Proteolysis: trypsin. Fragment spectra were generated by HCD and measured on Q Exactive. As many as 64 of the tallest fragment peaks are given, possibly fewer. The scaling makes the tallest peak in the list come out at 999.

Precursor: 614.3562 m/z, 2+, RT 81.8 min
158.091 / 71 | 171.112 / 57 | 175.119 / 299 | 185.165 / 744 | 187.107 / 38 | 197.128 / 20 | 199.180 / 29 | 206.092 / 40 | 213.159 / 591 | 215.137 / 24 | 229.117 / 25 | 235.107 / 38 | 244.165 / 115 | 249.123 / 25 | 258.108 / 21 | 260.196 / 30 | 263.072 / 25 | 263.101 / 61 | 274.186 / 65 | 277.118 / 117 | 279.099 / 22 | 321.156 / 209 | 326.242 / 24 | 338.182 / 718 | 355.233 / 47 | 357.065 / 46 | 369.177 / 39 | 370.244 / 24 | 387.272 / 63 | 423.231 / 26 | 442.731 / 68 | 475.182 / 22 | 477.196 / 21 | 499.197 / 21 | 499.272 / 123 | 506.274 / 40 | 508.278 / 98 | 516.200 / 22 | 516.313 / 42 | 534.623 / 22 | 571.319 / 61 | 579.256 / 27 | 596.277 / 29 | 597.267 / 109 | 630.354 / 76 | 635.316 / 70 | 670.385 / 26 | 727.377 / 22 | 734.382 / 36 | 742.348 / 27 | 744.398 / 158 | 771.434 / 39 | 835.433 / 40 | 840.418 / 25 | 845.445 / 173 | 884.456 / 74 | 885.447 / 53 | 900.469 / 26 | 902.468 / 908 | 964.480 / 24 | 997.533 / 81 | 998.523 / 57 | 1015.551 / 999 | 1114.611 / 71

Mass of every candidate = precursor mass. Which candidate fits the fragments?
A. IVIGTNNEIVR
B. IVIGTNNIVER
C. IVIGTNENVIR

Candidate A. Matching the b and y ions to the spectrum gives 14 for A, 12 for B and 12 for C.

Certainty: very high
Peak annotations: y9 (1015.551), y8 (902.468), a2 (185.165), b2 (213.159), y1 (175.119), y7 (845.445), y6 (744.398), y9-H2O++ (499.272), y9++ (508.278), y9-H2O (997.533), y5 (630.354), y8-H2O (884.456), y1-NH3 (158.091), y10 (1114.611), y8-H2O++ (442.731), y2 (274.186), y3 (387.272), int(IG) (171.112), y9-NH3 (998.523), y8-NH3 (885.447), y4 (516.313), y7++ (423.231), y3-NH3 (370.244), b3 (326.242), y6-NH3 (727.377)